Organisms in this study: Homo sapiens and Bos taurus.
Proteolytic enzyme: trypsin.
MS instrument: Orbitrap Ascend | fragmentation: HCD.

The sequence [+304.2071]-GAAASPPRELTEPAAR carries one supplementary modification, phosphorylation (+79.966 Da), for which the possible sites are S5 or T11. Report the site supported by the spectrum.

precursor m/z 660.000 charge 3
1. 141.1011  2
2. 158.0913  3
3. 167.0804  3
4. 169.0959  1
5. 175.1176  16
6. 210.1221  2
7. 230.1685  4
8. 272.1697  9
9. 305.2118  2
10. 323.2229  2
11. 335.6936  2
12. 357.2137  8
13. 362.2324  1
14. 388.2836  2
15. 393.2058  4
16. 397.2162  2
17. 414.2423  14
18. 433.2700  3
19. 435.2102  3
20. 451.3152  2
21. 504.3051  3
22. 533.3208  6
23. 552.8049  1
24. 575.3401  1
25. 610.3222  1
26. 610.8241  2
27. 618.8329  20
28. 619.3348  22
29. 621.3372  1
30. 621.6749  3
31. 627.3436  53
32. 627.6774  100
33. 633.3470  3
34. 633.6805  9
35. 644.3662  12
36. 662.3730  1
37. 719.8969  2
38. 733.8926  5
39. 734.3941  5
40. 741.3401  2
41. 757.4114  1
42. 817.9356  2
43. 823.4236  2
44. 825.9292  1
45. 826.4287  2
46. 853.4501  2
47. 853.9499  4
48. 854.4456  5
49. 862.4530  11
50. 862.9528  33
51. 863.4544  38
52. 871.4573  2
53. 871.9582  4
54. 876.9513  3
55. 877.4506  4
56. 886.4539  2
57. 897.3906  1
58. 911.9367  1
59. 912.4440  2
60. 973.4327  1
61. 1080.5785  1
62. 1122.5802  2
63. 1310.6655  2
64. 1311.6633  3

Take y11++ at 618.8329, y7 at 757.4114 and y8 at 886.4539: this evidence fits S5 and not T11. [+304.2071]-GAAAS[+79.9663]PPRELTEPAAR, modified at S5.

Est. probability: 99%
Ion assignments: 158.09 y1-NH3, 175.12 y1, 305.21 intact tag, 362.23 b1, 397.22 y4-NH3, 414.24 y4, 433.27 b2, 504.31 b3, 575.34 b4, 610.32 y11-NH3++, 610.82 y11-NH3++ 13C, 618.83 y11++, 619.33 y11++ 13C, 627.34 p-H3PO4+++, 627.68 p-H3PO4+++ 13C, 644.37 b5-H3PO4, 733.89 b12-H3PO4++, 734.39 b12-H3PO4++ 13C, 757.41 y7, 817.94 b14-H3PO4++, 853.45 b15-H3PO4++, 886.45 y8, 1122.58 y10-NH3